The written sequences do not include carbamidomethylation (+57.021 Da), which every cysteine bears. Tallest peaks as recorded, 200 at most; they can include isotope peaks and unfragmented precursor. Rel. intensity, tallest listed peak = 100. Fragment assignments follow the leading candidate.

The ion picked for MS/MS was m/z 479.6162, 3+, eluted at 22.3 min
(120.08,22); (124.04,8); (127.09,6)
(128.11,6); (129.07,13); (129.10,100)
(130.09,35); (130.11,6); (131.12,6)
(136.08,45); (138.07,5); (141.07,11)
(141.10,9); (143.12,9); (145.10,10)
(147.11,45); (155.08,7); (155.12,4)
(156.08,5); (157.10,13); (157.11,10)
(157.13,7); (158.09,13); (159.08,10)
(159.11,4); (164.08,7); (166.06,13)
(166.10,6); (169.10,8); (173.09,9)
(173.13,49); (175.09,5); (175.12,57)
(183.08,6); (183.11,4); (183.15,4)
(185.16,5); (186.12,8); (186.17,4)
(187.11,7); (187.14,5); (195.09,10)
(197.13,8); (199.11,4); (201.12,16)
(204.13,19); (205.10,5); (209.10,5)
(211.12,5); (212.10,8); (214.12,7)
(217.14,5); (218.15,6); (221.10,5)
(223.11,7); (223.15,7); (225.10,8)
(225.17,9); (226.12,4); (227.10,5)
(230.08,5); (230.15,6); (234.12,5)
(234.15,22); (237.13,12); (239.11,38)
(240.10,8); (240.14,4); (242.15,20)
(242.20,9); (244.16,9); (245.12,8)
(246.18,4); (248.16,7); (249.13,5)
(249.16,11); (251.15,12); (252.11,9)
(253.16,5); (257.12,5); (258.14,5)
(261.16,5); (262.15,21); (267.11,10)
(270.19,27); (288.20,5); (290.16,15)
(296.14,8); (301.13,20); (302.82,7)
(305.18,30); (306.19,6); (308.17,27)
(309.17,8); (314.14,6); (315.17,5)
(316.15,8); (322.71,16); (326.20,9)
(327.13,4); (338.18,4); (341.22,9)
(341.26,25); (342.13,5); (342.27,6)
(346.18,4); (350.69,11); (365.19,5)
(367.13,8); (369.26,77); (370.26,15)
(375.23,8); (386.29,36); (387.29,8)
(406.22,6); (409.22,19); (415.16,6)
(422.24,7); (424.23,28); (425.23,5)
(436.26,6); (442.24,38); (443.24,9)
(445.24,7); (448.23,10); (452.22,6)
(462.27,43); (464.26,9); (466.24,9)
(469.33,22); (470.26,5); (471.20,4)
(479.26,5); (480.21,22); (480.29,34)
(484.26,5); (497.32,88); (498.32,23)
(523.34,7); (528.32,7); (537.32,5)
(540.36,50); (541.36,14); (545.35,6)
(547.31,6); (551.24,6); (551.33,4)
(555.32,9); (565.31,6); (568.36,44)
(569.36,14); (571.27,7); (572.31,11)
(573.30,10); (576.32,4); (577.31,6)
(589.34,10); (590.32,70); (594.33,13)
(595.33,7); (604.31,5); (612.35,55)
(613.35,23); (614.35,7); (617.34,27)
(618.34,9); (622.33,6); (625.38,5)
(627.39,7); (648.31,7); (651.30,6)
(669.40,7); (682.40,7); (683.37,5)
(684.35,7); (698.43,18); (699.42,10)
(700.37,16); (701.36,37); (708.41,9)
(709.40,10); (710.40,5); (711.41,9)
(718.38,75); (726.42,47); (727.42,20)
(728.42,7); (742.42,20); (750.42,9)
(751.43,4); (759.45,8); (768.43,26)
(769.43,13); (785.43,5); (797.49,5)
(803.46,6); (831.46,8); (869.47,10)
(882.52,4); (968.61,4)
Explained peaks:
129.10: y1-H2O
497.32: b4
369.26: b3
612.35: y6
540.36: a5
726.42: b7
147.11: y1
568.36: b5
442.24: y4
130.09: y1-NH3
305.18: y3
424.23: y4-H2O
270.19: b2
308.17: internal GLH
768.43: y8
341.26: a3
498.32: b4 13C
613.35: y6 13C
469.33: a4
727.42: b7 13C
204.13: y2
409.22: internal GLHT
370.26: b3 13C
569.36: b5 13C
541.36: a5 13C
594.33: y6-H2O
769.43: y8 13C
249.16: b4++
869.47: y9
709.40: b7-NH3
326.20: b6-H2O++
242.20: a2
341.22: internal IVQ
711.41: y7
708.41: b7-H2O
443.24: y4 13C
750.42: y8-H2O
555.32: y5
186.12: y2-H2O
296.14: internal HTG
309.17: internal GLH 13C
669.40: b6
187.11: y2-NH3
595.33: y6-H2O 13C
728.42: b7 13C2
614.35: y6 13C2
214.12: internal GVG
127.09: b2-NH3++
342.27: a3 13C
306.19: y3 13C
130.11: y1-H2O 13C
537.32: y5-H2O
710.40: b7-NH3 13C
315.17: internal TGVG
425.23: y4-H2O 13C
253.16: b2-NH3
258.14: internal TGV
240.14: internal TGV-H2O
551.33: b5-NH3
882.52: b9
Top candidate: RIVQATGVGLHTGK (secure)
Mods: none; Protein match: UDP-3-O-acyl-N-acetylglucosamine deacetylase (lpxC, B4F105); Residues: 9-22; Observed mass: 1435.827 Da; Order not shown by the fragments: R1-I2
Likely co-fragmented peptide: GAIQQSLSR [z=2] - b2 129.07, y1 175.12, b3 242.15, y2 262.15, y3 375.23, y4 462.27, y5 590.32, y6 718.38, y7 831.46

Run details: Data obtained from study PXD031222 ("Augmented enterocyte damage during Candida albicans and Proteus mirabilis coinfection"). Species in the dataset: Candida albicans and Proteus mirabilis HI4320. Sample conditions: strain: HI4320; medium: KBM cell culture medium; treatment: none (unconditioned medium); time: 5 h. Cleavage enzyme: trypsin. Measured on Q Exactive HF.